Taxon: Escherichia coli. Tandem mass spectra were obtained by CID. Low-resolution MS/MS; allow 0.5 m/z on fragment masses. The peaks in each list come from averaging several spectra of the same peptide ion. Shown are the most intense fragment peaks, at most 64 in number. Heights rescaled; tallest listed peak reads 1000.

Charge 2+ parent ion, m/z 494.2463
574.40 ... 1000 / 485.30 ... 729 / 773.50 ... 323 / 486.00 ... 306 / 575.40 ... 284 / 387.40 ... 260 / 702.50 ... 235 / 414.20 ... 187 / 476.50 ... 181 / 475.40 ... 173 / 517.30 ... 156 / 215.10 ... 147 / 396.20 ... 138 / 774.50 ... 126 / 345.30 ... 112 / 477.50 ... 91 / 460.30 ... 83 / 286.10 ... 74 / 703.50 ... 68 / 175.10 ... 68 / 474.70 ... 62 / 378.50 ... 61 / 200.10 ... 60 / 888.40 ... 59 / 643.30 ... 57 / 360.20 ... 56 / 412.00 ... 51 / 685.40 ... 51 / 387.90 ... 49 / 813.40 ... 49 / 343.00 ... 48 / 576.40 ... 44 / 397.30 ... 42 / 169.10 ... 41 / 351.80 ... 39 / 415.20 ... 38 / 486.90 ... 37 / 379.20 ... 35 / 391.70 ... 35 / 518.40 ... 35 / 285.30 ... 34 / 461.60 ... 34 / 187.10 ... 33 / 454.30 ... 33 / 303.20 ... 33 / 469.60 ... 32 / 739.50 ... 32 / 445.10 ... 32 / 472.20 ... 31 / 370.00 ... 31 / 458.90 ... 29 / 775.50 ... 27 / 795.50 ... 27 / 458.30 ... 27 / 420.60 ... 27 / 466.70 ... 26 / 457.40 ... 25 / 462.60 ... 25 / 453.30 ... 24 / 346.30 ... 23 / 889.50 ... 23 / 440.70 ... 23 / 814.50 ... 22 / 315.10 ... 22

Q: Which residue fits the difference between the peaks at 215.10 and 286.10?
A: Observed difference: 71.00. Matching residue: alanine (A). Residue mass: 71.04.

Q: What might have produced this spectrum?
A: VDAQGGDGIR
Probability correct: 0.99

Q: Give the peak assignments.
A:
mz,ion
175.10,y1
345.30,y3
460.30,y4
517.30,y5
574.40,y6
702.50,y7
773.50,y8
387.40,y8^2
888.40,y9
215.10,b2
286.10,b3
414.20,b4
643.30,b7
813.40,b9
685.40,y7-NH3
396.20,b4-H2O
453.30,b5-H2O
454.30,b5-NH3
187.10,a2
485.30,p-H2O^2
415.20,b4+i
518.40,y5+i
575.40,y6+i
703.50,y7+i
774.50,y8+i
814.50,b9+i
889.50,y9+i

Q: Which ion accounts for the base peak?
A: Assignment for m/z 574.40: y6, i.e. the last 6 residues (GGDGIR), charge 1+.

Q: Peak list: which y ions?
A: y1, y3, y4, y5, y6, y7, y8 and y9.

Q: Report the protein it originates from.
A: Fructose-6-phosphate aldolase 2 (fsaB, P32669), residues 135 to 144.

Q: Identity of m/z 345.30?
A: The ion observed at m/z 345.30 is y3. It represents the last 3 residues (GIR), charge 1+.